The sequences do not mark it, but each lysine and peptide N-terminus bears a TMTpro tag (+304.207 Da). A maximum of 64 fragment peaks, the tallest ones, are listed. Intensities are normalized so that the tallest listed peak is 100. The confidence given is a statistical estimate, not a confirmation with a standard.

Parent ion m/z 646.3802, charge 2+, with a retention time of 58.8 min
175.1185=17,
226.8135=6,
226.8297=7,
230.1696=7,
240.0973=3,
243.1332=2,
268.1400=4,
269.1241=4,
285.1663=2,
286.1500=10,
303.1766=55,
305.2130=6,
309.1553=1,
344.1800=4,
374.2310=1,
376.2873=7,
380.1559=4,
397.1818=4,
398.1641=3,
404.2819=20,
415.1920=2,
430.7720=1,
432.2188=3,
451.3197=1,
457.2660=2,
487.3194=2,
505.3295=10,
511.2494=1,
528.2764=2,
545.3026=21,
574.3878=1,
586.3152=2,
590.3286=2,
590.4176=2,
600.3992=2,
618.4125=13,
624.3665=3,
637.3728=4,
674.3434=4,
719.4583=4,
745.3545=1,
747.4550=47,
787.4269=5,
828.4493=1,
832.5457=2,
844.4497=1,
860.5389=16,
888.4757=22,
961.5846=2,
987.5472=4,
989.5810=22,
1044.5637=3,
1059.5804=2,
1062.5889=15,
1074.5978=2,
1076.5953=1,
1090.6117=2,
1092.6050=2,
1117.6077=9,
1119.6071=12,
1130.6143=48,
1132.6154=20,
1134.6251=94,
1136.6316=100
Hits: {"VTLEIEQR": "99%"}
Molecular formula: C50[13C]7H99N13[15N]2O18
Calculated monoisotopic mass: 1290.7468 Da
Mass error: -0.7 ppm
Share of listed intensity explained: 45%
Observed mass: 1290.746 Da
Peak assignments:
175.1185 → y1
243.1332 → internal LE
285.1663 → y2-H2O
286.1500 → y2-NH3
303.1766 → y2
305.2130 → whole tag
344.1800 → internal TLE
376.2873 → a1
404.2819 → b1
415.1920 → y3-NH3
432.2188 → y3
457.2660 → internal TLEI
487.3194 → b2-H2O
505.3295 → b2
528.2764 → y4-NH3
545.3026 → y4
590.4176 → a3
600.3992 → b3-H2O
618.4125 → b3
637.3728 → p-H2O++
674.3434 → y5
719.4583 → a4
747.4550 → b4
787.4269 → y6
832.5457 → a5
860.5389 → b5
888.4757 → y7
961.5846 → a6
989.5810 → b6

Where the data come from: The proteins had been digested by trypsin. Mass spectrometer used: Orbitrap Fusion Lumos.